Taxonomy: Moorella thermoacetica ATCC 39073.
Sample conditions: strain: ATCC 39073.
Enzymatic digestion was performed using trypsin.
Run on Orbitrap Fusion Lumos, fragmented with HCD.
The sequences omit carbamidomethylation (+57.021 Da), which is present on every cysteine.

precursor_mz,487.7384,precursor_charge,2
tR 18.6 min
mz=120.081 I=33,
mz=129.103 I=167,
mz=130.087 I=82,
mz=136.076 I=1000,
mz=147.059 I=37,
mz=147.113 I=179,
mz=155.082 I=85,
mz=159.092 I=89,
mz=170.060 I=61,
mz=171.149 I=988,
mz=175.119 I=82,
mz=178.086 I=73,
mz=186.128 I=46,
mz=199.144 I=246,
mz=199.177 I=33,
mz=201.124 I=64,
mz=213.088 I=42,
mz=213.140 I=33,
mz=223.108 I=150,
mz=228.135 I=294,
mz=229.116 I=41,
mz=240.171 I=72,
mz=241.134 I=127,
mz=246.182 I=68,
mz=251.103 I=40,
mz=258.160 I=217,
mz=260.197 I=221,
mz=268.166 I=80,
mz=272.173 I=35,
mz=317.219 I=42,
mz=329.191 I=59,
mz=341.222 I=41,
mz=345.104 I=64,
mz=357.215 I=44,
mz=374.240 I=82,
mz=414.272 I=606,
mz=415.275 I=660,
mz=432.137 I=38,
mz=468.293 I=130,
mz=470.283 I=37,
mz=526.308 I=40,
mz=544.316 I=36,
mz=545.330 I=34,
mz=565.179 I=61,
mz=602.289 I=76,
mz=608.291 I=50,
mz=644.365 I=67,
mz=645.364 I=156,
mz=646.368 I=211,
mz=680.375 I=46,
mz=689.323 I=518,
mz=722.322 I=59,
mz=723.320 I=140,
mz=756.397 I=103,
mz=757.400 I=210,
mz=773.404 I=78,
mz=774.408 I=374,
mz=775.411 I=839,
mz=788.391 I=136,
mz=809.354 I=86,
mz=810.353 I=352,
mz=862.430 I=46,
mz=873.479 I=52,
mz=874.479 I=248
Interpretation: WVSGSEGPR - strong, 90%
Calculated monoisotopic mass: 973.4617 Da
Mass error: +0.5 ppm
Share of listed intensity explained: 12%
Bond coverage: 6 of 8
From protein: Methyl-viologen-reducing hydrogenase, delta subunit (MOTE_12190, A0A1J5NL76)
Organism: Neomoorella thermoacetica
Identified fragments:
  689.323 y7
  258.160 a2
  788.391 y8
  159.092 Imm-W
  175.119 y1
  602.289 y6
  329.191 y3
  272.173 y2